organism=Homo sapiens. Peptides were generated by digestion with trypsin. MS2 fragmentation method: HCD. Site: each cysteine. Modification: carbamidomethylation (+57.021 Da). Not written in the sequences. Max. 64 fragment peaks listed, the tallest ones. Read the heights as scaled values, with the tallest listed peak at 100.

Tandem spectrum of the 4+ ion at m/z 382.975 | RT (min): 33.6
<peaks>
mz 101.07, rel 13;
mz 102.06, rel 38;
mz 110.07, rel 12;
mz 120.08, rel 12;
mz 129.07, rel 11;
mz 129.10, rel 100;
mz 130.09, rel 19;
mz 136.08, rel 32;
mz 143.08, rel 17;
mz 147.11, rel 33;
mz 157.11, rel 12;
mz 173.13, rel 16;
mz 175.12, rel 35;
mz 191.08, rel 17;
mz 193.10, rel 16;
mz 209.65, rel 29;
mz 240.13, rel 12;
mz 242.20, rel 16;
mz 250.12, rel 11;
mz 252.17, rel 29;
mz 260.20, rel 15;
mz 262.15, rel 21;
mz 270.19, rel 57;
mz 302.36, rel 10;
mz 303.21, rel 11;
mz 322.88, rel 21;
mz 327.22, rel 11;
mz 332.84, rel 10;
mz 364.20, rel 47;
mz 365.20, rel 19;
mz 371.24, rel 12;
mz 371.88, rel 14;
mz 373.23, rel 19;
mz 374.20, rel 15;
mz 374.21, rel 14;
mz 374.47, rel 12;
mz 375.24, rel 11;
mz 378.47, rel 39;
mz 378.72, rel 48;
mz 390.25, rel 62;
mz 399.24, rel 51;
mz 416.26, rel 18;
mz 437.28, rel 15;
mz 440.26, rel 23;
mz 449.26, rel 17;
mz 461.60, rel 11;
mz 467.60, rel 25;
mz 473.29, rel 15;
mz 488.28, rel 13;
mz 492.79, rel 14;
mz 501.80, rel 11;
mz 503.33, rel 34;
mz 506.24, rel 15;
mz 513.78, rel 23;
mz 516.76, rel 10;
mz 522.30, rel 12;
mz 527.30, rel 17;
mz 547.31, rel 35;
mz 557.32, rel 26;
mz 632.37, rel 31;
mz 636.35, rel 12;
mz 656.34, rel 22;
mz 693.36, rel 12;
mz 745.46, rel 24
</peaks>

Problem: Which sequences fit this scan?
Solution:
1. RLEQEKLELSRK [very strong]

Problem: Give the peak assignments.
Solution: imm Q at 101.07, imm E at 102.06, y1-H2O at 129.10, y1-NH3 at 130.09, y1 at 147.11, a2 at 242.20, y4++ at 252.17, b6+++ at 262.15, b2 at 270.19, y2 at 303.21, a3 at 371.24, y6++ at 373.23, p-H2O++++ at 378.47, p-NH3++++ at 378.72, y3 at 390.25, b3 at 399.24, y7++ at 437.28, b7-H2O++ at 440.26, b7++ at 449.26, b11+++ at 461.60, y8-H2O++ at 492.79, y8++ at 501.80, y4 at 503.33, b8++ at 513.78, b4 at 527.30, y9-NH3++ at 557.32, y5 at 632.37, b5 at 656.34, y6 at 745.46